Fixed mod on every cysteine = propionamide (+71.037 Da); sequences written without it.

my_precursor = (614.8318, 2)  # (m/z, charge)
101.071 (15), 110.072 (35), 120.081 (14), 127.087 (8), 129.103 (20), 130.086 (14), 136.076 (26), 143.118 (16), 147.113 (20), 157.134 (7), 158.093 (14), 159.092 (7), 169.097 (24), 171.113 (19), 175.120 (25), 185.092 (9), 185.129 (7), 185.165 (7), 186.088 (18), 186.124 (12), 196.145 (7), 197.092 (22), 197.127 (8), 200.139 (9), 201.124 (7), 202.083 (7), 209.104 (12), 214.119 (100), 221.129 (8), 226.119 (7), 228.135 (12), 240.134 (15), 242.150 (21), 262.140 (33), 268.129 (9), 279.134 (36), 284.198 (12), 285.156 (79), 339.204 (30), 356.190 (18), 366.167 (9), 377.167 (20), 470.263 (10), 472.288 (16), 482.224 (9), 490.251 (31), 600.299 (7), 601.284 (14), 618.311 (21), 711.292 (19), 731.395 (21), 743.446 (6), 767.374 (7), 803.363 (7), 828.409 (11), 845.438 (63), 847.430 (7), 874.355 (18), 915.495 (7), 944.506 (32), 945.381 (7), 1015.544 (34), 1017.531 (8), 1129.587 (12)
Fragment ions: {"y1+ +K": 147.11, "y2+ +D": 262.14, "y3+ +D": 377.17, "y4+ +L": 490.25, "y5+ +Q": 618.31, "y6+ +L": 731.40, "y7+ +N": 845.44, "y8+ +V": 944.51, "y9+ +A": 1015.54, "y10+ +N": 1129.59, "b2+ +VN": 214.12, "b3+ +A": 285.16, "y1-H2O+": 129.10, "y1-NH3+": 130.09, "y5-H2O+": 600.30, "y5-NH3+": 601.28, "y7-NH3+": 828.41, "b2-NH3+": 197.09, "b3-NH3+": 268.13, "a2+": 186.12, "internal NA-CO": 158.09, "internal NA": 186.09, "internal NL-CO": 200.14, "internal NL": 228.14, "internal LQ": 242.15, "internal NLQ": 356.19, "internal LQLD": 470.26, "immonium Q": 101.07}
Putative peptide: VNAVNLQLDDK (99%)
Modified residues: none | Chemical formula: C52H89N15O19 | Monoisotopic mass: 1227.6459 Da | Explained intensity: 59% | Cleavages seen: 10 of 10 | Neutral mass: 1227.649 Da
Probable second peptide in the scan: LGLAYGGDGYDK (2+, m/z 614.80): b2+ 171.11, b3+ 284.20, y4+ 482.22, y7+ 711.29, y8+ 874.36

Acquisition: Digestion enzyme: trypsin. The instrument in this experiment was Q Exactive.